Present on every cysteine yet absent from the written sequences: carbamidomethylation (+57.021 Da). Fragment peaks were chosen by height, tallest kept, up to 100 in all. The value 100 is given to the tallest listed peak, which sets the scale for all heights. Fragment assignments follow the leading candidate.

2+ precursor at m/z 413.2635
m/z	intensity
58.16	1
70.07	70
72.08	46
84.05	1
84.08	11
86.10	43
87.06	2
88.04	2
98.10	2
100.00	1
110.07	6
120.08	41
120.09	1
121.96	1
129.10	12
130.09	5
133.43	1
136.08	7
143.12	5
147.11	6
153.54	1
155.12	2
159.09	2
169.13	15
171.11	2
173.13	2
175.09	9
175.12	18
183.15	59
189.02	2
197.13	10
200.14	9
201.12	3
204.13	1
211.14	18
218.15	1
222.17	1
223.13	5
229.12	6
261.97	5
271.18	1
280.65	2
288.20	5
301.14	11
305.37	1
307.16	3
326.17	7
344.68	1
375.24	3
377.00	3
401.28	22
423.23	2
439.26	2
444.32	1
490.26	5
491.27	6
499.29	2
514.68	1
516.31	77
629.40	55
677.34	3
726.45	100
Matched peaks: y1 at 175.12, y2 at 288.20, y3 at 401.28, y4 at 516.31, y5 at 629.40, y6 at 726.45, b2 at 197.13, y2-NH3 at 271.18, y4-NH3 at 499.29, a2 at 169.13, int PI-CO at 183.15, int ID-CO at 201.12, int PI at 211.14, int ID at 229.12, int PID at 326.17, int PIDL at 439.26, imm(P) at 70.07, imm(V) at 72.08, imm(L/I) at 86.10, imm(D) at 88.04
Ranking:
#1 VPIDLIR - 0.99
Mods: none | Calculated mass: 824.5120 Da | Backbone bonds with an ion: 6 of 6 | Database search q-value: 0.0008 | Taxon: Verticillium dahliae

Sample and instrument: The sample under study is from Verticillium dahliae JR2. Peptides were produced with trypsin as the protease. MS used: Q Exactive HF. Charge deconvolution was applied to those fragments whose charge was readable.